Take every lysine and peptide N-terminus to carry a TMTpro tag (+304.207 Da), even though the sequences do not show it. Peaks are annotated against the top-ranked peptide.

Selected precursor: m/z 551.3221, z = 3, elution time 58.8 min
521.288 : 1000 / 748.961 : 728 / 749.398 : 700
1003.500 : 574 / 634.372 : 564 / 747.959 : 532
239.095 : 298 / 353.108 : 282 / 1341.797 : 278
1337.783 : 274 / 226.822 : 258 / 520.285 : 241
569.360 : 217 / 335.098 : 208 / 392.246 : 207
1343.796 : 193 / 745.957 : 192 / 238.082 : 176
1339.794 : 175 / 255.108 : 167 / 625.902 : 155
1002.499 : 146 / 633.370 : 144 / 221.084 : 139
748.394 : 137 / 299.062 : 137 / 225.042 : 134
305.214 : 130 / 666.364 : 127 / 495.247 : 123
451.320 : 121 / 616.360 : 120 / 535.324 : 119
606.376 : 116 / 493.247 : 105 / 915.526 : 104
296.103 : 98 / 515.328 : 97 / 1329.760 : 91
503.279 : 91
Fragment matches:
* 451.32 = y1
* 535.32 = b2
* 666.36 = b3
* 495.25 = b6 2+
* 305.21 = tag ion
Putative peptide: VMMHGEVLK (90%)
Modifications: only the fixed ones
Molecular formula: C61[13C]14H128N14[15N]4O18S2
Precursor error: -0.1 ppm
Cleavages seen: 4 of 8
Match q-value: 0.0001
Species: Bdellovibrio bacteriovorus
Precursor neutral mass: 1650.944 Da

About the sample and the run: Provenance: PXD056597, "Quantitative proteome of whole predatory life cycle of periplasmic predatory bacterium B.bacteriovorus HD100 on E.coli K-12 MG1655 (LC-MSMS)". Source species: Bdellovibrio bacteriovorus HD100. Experimental condition: strain: HD100 and K-12 MG1655; material: cell pellet; genotype: wild type; medium: Ca/HEPES buffer. The sample was digested using trypsin. Data acquired on Orbitrap Fusion Lumos.